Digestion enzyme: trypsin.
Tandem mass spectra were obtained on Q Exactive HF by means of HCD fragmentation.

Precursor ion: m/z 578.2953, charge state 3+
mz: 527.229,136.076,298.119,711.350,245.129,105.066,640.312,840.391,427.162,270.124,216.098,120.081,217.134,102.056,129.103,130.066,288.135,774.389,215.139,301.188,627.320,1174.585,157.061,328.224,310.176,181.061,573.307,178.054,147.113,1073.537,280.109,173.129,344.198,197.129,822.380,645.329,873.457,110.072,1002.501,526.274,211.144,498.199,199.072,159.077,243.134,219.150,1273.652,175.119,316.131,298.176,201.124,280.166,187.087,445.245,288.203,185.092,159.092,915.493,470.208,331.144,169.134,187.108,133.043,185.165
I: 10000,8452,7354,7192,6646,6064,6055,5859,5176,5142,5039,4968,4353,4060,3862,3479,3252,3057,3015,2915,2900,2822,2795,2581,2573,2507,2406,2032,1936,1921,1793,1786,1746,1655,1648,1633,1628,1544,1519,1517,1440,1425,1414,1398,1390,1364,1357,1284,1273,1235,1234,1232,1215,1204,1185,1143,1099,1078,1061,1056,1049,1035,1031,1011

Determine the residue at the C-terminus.
Lysine, K.

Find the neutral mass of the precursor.
1731.864 Da; that is (m/z − 1.00728) times 3.

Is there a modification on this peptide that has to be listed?
Negative.

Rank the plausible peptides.
SQPFVTAEVFTGHQGK
Match confidence: very high

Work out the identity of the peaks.
E immonium	102.056
H immonium	110.072
F immonium	120.081
y1-H2O	129.103
y1	147.113
y2-NH3	187.108
b2-NH3	199.072
b2	216.098
y5	526.274
y6	627.320
y7	774.389
y8	873.457
y9	1002.501
y10	1073.537
y11	1174.585
y12	1273.652

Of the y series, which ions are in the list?
y1, y5, y6, y7, y8, y9, y10, y11 and y12.

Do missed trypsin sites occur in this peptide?
No missed cleavages.